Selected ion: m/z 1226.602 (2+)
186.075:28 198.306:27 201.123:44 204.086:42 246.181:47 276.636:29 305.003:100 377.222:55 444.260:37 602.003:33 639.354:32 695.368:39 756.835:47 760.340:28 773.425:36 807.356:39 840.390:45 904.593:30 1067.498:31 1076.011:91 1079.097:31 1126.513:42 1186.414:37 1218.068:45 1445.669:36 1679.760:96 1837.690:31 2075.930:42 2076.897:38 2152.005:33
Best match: SITPLGGFPHYGEVNEDYVMVK, high
Modifications: none
Chemical formula: C112H166N26O34S
Theoretical neutral mass: 2451.1780 Da
Bond coverage: 7 of 21
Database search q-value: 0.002
Neutral mass: 2451.189 Da
Order not shown by the fragments: S1-I2, P4-F8, P9-H10, Y11-D17, Y18-V19, V21-K22
Ion assignments: y14 at 1679.760, y19++ at 1076.011, y3 at 377.222, y2 at 246.181, parent-NH3++ at 1218.068, y14++ at 840.390, b2 at 201.123, y12 at 1445.669, b8 at 773.425, y5 at 639.354, y19-NH3++ at 1067.498

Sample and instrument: Proteolytic enzyme: trypsin. Instrument used: Q Exactive HF-X. Fragmentation used: HCD.